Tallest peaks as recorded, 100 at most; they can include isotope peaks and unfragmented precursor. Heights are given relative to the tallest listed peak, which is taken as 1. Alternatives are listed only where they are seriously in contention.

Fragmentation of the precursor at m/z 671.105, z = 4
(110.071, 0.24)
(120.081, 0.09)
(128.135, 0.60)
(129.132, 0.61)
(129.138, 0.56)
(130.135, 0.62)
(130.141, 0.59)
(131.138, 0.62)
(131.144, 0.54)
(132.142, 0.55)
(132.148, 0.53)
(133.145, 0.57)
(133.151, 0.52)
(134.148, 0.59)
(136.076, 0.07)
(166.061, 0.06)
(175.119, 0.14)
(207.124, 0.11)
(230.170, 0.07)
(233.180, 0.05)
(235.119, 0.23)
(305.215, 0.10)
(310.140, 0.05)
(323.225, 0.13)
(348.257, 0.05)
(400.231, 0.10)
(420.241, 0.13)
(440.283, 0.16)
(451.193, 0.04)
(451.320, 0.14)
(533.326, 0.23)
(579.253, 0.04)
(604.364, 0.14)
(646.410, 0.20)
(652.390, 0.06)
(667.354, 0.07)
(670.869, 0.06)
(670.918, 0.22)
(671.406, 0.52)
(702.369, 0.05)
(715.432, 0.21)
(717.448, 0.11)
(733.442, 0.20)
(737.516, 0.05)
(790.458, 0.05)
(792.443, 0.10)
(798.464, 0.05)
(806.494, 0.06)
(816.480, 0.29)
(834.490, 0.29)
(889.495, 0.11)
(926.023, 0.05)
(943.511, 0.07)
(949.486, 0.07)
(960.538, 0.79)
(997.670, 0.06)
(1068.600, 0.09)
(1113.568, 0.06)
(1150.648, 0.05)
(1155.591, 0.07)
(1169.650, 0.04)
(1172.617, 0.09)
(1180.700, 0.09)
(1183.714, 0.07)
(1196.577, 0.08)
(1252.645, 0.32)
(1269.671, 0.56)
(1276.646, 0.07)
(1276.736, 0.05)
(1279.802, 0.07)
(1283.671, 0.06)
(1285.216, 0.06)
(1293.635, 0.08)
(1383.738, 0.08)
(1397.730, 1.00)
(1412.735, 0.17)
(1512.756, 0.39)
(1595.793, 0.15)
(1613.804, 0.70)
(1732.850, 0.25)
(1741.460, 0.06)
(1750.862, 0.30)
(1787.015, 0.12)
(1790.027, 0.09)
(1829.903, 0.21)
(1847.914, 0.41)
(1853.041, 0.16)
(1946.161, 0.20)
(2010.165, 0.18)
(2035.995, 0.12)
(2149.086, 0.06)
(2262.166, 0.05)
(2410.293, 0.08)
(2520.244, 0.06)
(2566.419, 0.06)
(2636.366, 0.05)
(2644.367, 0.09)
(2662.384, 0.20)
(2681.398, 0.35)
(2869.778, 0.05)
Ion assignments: [(110.071, "H immonium"), (120.081, "F immonium"), (128.135, "reporter"), (129.132, "reporter"), (129.138, "reporter"), (130.135, "reporter"), (130.141, "reporter"), (131.138, "reporter"), (131.144, "reporter"), (132.142, "reporter"), (132.148, "reporter"), (133.145, "reporter"), (133.151, "reporter"), (134.148, "reporter"), (175.119, "y1"), (207.124, "internal-PH-CO"), (235.119, "internal-PH"), (305.215, "tag ion"), (310.140, "internal-PPD"), (400.231, "y3"), (420.241, "b1"), (451.193, "internal-PHTN[+0.9840]"), (533.326, "b2"), (579.253, "internal-PHTN[+0.9840]GA"), (646.410, "b3"), (652.390, "y5-NH3"), (715.432, "b4-H2O"), (733.442, "b4"), (806.494, "a5"), (816.480, "y6"), (834.490, "b5"), (943.511, "y8-NH3"), (960.538, "y8"), (1068.600, "b7"), (1155.591, "y10-NH3"), (1169.650, "b8"), (1172.617, "y10"), (1252.645, "y11-NH3"), (1269.671, "y11"), (1397.730, "y13"), (1412.735, "b11"), (1512.756, "y14"), (1595.793, "y15-H2O"), (1613.804, "y15"), (1732.850, "y16-H2O"), (1750.862, "y16"), (1829.903, "y17-H2O"), (1847.914, "y17"), (2035.995, "y19"), (2149.086, "y20"), (2262.166, "y21"), (2681.398, "prec")]
What it could be:
1. [+304.2071]-DLLSTPHTN[+0.9840]GAPPDSGFLRPQR, probability 98%
Chemical formula: C111[13C]7H186N32[15N]2O37; Calculated mass: 2680.3894 Da; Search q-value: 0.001; Neutral mass: 2680.391 Da

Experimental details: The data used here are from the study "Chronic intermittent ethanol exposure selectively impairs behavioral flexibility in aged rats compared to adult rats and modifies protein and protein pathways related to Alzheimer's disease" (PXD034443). The sample was prepared from Rattus norvegicus. Conditions of this sample: material: hippocampus; time: aged (70 weeks old at start); tmt mix: ethanol gavage and water gavage rats; fraction: 1. Proteins were subjected to digestion with trypsin. The instrument used was Q Exactive HF.